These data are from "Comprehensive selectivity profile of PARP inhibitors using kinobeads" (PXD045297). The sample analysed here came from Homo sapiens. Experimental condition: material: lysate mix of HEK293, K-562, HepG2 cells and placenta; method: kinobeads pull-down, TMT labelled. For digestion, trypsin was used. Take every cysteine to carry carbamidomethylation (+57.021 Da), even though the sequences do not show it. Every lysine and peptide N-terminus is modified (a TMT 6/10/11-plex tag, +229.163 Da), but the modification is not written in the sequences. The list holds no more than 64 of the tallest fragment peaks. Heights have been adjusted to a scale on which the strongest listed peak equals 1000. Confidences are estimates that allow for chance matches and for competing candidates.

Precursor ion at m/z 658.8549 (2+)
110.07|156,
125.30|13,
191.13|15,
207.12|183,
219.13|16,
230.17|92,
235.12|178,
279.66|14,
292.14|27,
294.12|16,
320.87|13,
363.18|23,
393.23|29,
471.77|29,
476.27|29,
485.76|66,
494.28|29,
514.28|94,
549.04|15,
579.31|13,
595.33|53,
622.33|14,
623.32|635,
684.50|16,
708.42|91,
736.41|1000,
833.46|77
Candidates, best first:
#1 YTELPHGAIS | 0.99
Chemical formula: C57[13C]4H94N13[15N]O18
Intensity explained: 95%
Bond coverage: 8 of 9
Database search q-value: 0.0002
Source protein: dCTP pyrophosphatase 1 (DCTPP1, Q9H773)
Location: 141-150
Species: Homo sapiens
Termini: one end was not made by the enzyme
Stretches of unproven order: I9-S10
Peaks accounted for:
110.07|156 Imm-H,
125.30|13 ?,
191.13|15 ?,
207.12|183 PH-CO internal,
219.13|16 y2,
230.17|92 tag ion,
235.12|178 PH internal,
279.66|14 ?,
292.14|27 PHG internal,
294.12|16 ?,
320.87|13 ?,
363.18|23 PHGA internal,
393.23|29 b1,
471.77|29 ?,
476.27|29 b2-H2O,
485.76|66 b6²⁺,
494.28|29 b2,
514.28|94 b7²⁺,
549.04|15 ?,
579.31|13 ?,
595.33|53 a3,
622.33|14 ?,
623.32|635 b3,
684.50|16 ?,
708.42|91 a4,
736.41|1000 b4,
833.46|77 b5